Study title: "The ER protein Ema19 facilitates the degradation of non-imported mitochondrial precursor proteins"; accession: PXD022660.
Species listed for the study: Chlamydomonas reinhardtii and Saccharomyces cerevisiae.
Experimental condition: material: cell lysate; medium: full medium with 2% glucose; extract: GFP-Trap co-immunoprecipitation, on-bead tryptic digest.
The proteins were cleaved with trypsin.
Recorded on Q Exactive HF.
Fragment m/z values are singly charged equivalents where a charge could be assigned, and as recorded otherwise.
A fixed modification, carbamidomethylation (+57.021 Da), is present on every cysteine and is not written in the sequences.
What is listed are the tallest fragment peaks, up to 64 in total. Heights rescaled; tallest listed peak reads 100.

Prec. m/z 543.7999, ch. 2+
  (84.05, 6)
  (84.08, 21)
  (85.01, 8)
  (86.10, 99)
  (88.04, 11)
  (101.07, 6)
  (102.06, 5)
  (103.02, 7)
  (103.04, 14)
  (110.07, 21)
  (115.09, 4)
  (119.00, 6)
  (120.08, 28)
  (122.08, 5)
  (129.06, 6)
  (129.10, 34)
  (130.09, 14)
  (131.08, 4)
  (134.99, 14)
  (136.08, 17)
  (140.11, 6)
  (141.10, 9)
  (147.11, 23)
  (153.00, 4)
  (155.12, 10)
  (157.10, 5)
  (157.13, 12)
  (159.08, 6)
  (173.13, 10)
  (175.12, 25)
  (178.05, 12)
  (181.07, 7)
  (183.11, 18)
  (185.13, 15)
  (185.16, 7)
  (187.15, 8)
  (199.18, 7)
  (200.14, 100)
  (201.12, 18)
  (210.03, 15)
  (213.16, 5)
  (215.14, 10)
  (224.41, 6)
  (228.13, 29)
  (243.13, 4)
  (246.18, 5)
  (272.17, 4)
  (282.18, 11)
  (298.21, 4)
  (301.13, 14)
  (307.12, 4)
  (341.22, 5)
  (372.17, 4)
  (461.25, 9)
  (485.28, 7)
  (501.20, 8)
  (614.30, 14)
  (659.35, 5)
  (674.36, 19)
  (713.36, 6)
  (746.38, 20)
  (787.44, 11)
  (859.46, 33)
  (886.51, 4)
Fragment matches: y1 (147.11), y2 (246.18), y5 (659.35), y6 (746.38), y7 (859.46), b2 (228.13), b3 (341.22), y1-H2O (129.10), y1-NH3 (130.09), a2 (200.14), internal-LS-CO (173.13), internal-LS-H2O (183.11), internal-LS (201.12), internal-SFH (372.17), Imm-E-H2O (84.05), Imm-K-NH3 (84.08), Imm-L/I (86.10), Imm-E (102.06), Imm-H (110.07), Imm-F (120.08)
Candidate peptides:
* NILSFHEVK (prob. 99%)
Modifications: none
Mass error: -1.6 ppm
Matched intensity: 56%
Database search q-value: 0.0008
From protein: Prolyl 3,4-dihydroxylase TPA1 (TPA1, P40032)
Residues: 290-298
Organism: Saccharomyces cerevisiae